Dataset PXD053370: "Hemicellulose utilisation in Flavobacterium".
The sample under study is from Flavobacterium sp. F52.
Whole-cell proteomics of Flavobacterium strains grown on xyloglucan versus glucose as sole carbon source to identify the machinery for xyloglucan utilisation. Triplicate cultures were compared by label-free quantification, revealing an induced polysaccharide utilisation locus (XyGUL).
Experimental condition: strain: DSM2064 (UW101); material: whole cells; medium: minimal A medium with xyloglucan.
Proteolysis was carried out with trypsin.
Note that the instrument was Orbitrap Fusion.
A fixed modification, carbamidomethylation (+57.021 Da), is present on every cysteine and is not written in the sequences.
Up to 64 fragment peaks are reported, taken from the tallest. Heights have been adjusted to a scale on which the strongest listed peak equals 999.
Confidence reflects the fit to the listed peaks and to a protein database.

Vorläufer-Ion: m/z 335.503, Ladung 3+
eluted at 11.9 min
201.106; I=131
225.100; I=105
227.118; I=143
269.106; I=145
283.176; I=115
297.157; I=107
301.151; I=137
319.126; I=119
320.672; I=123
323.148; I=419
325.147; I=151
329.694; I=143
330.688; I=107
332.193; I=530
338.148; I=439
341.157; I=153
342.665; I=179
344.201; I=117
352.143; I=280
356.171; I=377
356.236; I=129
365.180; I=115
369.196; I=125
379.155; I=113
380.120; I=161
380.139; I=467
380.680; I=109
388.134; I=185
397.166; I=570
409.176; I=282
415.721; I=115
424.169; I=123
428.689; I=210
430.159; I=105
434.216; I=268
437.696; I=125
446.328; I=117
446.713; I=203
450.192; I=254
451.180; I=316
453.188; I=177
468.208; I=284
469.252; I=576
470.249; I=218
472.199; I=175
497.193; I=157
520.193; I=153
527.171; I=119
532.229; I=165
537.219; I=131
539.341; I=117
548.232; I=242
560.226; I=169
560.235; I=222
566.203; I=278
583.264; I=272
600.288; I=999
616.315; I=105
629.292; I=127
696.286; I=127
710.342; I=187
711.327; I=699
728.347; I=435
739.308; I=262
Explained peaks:
332.193 → y3 +ANK
469.252 → y4 +H
600.288 → y5 +M
728.347 → y6 +Q
583.264 → y5-NH3
711.327 → y6-NH3
356.171 → y6-NH3(2+)
437.696 → y7-NH3(2+)
323.148 → internal HAN
397.166 → internal QMH
560.226 → internal YQMH
Candidate sequences: {"IYQMHANK": "very high, 98%"}
PTMs: none
Calculated mass: 1003.4909 Da
Measured neutral mass: 1003.487 Da
Residues whose order the peaks leave open: I1-Y2, A6-K8